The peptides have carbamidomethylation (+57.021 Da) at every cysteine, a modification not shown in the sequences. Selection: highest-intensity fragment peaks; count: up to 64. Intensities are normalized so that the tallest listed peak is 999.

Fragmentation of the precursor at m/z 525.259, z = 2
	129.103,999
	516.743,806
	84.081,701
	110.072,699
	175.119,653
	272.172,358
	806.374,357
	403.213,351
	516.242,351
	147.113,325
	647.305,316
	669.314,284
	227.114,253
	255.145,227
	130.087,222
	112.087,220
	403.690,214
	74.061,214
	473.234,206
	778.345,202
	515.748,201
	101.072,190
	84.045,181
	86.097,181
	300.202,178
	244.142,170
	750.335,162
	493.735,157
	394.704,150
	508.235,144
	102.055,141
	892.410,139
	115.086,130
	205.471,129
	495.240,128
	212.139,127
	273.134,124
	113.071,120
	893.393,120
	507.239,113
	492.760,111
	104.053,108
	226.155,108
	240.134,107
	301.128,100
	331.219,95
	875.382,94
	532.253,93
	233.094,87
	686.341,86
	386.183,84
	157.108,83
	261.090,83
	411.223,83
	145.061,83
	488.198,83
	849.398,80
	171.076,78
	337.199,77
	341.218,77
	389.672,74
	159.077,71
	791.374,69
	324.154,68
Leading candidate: SRHHEMPR 99%
Formula: C42H68N18O12S | Monoisotopic mass: 1048.4985 Da | Cleavages seen: 6 of 7 | Organism: Homo sapiens | Residues whose order the peaks leave open: S1-R2
Peaks accounted for:
mz,ion
516.743,parent-17^2
110.072,H immonium
175.119,y1
272.172,y2
806.374,y6
403.213,y3
647.305,b5
669.314,y5
227.114,b2-17
255.145,y2-17
112.087,R-17 immonium
403.690,y6^2
473.234,y7-17^2
778.345,b6
84.045,E-18 immonium
244.142,b2
102.055,E immonium
104.053,M immonium
532.253,y4
233.094,EM-28 internal
386.183,y3-17
157.108,y1-18
261.090,EM internal
389.672,b6^2
324.154,b5^2

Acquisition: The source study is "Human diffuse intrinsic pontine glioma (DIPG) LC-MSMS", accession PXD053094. The sample was prepared from Homo sapiens. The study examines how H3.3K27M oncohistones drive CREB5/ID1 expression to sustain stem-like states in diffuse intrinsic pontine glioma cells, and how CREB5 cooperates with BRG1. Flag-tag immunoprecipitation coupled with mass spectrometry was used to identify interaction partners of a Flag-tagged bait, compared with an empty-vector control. Experimental condition: material: anti-Flag immunoprecipitate from whole-cell lysate; extract: Flag affinity pull-down, SDS-PAGE gel bands. The digest was prepared with trypsin. Recorded with HCD fragmentation (instrument: Q Exactive HF).